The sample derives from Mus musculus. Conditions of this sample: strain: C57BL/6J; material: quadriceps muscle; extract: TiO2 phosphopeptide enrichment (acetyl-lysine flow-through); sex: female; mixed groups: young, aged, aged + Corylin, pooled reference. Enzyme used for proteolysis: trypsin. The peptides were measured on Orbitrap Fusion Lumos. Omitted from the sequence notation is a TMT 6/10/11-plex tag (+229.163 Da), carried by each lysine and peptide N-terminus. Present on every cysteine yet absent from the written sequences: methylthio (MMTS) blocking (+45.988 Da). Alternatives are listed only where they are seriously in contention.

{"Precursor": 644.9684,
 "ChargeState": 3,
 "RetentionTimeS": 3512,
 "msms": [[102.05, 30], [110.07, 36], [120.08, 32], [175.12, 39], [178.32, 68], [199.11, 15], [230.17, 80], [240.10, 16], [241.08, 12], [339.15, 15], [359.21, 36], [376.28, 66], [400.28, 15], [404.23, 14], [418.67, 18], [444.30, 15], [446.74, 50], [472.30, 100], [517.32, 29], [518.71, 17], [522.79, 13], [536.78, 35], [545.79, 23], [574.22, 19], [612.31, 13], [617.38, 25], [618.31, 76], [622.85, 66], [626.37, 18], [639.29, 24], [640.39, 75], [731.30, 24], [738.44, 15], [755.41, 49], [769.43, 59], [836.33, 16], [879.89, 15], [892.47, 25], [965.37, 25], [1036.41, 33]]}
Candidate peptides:
1. ELPAEQAEY[Phospho]CIRR (near certain, 99%)
Formula: C76[13C]4H131N21[15N]O27PS2; Precursor mass error: -0.2 ppm; Intensity explained: 47%; Cleavages seen: 9 of 12; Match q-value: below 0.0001; Protein: Alpha-actinin-3 (Actn3, O88990); Position in protein: 859-871; Order not fixed by the main ion series: P3-A4, Y9-C10, I11-R12
Ions assigned:
102.05 immonium E
175.12 y1
230.17 intact tag
359.21 b1
418.67 y5++
444.30 y3
472.30 b2
518.71 y7++
574.22 y8-NH3++
612.31 precursor-H3PO4+++
639.29 precursor-NH3+++
640.39 b4
731.30 y11++
769.43 b5
836.33 y5
879.89 b12++
965.37 y6
1036.41 y7